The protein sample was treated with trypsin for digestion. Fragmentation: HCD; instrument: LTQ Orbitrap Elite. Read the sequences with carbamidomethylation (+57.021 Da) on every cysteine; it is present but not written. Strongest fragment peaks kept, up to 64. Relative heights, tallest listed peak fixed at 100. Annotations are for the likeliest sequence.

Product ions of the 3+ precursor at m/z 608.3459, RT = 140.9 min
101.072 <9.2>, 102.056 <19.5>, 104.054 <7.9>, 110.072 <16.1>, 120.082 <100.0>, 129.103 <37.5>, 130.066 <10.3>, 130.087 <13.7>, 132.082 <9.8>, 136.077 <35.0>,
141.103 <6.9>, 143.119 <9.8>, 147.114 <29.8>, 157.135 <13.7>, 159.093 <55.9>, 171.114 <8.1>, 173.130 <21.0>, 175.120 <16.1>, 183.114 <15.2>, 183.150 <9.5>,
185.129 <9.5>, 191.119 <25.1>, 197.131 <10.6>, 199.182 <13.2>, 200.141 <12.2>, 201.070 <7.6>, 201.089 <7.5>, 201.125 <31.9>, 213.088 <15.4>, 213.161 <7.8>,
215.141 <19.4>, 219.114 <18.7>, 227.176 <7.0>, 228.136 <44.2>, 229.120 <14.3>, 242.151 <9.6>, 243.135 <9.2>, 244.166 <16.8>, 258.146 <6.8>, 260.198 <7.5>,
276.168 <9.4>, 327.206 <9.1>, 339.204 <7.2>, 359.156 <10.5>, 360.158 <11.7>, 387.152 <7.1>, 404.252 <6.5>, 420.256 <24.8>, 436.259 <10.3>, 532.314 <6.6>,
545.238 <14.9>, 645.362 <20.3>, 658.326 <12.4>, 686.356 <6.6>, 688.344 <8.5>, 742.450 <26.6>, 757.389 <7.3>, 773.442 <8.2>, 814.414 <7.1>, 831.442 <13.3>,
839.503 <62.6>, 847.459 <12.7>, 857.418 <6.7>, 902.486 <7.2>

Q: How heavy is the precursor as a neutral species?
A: Neutral mass = 3 × (m/z − 1.00728) = 1822.016 Da.

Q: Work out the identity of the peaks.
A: 147.11 (y1), 404.25 (y4), 532.31 (y5), 742.45 (y7), 839.50 (y8), 420.26 (y8^2), 228.14 (b2), 327.21 (b3), 686.36 (b6), 757.39 (b7), 129.10 (y1-H2O), 130.09 (y1-NH3), 258.15 (y5-NH3^2), 200.14 (a2), 339.20 (int(PLQ)), 360.16 (int(PDF)), 436.26 (int(PPLQ)), 545.24 (int(PDFAN)), 658.33 (int(PDFANL)), 101.07 (immonium Q), 120.08 (immonium F)

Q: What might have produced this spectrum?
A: INVPDFANLPPLQLGSK
Est. probability: 0.99
Lower-ranked matches: none in contention

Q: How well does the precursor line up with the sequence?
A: The theoretical value, m/z 608.3402, yields a relative error of +9.3 ppm.